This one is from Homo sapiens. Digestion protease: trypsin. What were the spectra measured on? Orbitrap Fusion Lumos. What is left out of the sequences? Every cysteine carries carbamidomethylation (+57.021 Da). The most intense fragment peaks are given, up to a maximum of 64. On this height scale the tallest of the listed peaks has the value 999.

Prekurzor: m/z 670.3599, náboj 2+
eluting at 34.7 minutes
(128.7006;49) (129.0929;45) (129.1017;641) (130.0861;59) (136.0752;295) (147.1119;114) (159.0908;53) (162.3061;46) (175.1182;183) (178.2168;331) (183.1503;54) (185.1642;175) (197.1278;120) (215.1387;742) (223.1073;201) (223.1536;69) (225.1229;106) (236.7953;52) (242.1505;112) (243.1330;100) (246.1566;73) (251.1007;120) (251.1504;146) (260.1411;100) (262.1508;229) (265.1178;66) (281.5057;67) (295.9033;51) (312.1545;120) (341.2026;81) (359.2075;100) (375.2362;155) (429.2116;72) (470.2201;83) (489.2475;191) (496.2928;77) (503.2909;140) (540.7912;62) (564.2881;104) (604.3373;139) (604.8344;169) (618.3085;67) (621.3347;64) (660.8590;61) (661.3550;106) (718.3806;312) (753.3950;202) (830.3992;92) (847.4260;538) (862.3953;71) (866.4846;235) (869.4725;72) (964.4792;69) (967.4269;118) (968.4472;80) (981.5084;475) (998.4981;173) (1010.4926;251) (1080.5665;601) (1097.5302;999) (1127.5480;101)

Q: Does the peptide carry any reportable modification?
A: No, nothing to report.

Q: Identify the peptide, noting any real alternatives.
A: MKVDLEQHLAR 0.99

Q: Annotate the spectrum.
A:
- 175.1182: y1+
- 246.1566: y2+
- 496.2928: y4+
- 753.3950: y6+
- 866.4846: y7+
- 981.5084: y8+
- 1080.5665: y9+
- 540.7912: y9++
- 604.8344: y10++
- 260.1411: b2+
- 359.2075: b3+
- 964.4792: y8-NH3+
- 341.2026: b3-H2O+
- 661.3550: precursor-H2O++